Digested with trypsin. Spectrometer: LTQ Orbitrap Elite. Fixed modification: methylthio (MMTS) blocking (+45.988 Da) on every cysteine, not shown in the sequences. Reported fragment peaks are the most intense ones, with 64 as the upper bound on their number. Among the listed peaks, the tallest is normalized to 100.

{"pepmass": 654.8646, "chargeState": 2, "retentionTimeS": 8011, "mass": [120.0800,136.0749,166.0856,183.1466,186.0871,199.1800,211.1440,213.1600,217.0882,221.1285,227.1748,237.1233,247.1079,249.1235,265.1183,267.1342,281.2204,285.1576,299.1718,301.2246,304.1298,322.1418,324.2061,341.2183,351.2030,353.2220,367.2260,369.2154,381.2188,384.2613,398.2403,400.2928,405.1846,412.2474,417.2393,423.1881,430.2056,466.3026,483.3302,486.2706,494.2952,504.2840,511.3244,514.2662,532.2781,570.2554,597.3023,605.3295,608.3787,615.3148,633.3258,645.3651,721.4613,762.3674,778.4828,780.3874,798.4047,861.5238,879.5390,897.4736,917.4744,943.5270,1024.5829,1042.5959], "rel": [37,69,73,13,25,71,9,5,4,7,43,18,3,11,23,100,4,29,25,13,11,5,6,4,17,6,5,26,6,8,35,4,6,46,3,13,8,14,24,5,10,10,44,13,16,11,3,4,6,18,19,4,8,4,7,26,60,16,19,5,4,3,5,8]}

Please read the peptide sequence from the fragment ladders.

Charge 2+ and m/z 654.8646 put the neutral mass of the precursor at 1307.715 Da.

Reading from the C-terminal end, the y series starts at water plus a proton (19.018):
y1 166.0856: +147.0678 = F
y2 267.1342: +101.0486 = T
y 798.4047: +531.2705 = an unread stretch
y 897.4736: +99.0689 = V
The gap from the last y ion to the whole peptide (MH+) is 411.25, which corresponds to an unread stretch

Take a proton (1.007) as the start and read the b series from the N-terminus:
b2 227.1748: +226.1675 = perhaps L/I + L/I
b 511.3244: +284.1496 = possibly Q + R
b 608.3787: +97.0543 = P
b 721.4613: +113.0826 = L/I
b 778.4828: +57.0215 = G
b 879.5390: +101.0562 = T
b 1042.5959: +163.0569 = Y
From: last b ion; to: whole peptide (MH+ - H2O); difference: 248.12 = possibly F + T

From b 227.1748, y 897.4736 and the neutral mass: 185.08 = possibly A + N, or G + Q

These steps get as far as [226.1675][185.08]VPLGTYTF, leaving the gaps open. L is written for L/I.

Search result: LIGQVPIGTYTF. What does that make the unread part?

226.1675: LI, 226.168 by calculation
185.08: GQ, 185.080 by calculation
Whole peptide: calculated 1307.713 Da, measured 1307.715.

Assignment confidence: confident
Fragment matches: 120.0800 is immonium F, 136.0749 is immonium Y, 166.0856 is y1, 186.0871 is int. GQ, 199.1800 is a2, 211.1440 is int. PI, 227.1748 is b2, 237.1233 is int. TY-CO, 247.1079 is int. TY-H2O, 249.1235 is y2-H2O, 265.1183 is int. TY, 267.1342 is y2, 285.1576 is int. GQV, 299.1718 is int. IGQ, 304.1298 is int. GTY-H2O, 322.1418 is int. GTY, 369.2154 is int. PIGT, 398.2403 is int. IGQV, 423.1881 is int. GTYT, 483.3302 is a5, 494.2952 is b5-NH3, 511.3244 is b5, 532.2781 is int. PIGTY, 570.2554 is y5-H2O, 608.3787 is b6, 633.3258 is int. PIGTYT, 721.4613 is b7, 778.4828 is b8, 780.3874 is y7-H2O, 798.4047 is y7, 861.5238 is b9-H2O, 879.5390 is b9, 897.4736 is y8, 1024.5829 is b10-H2O, 1042.5959 is b10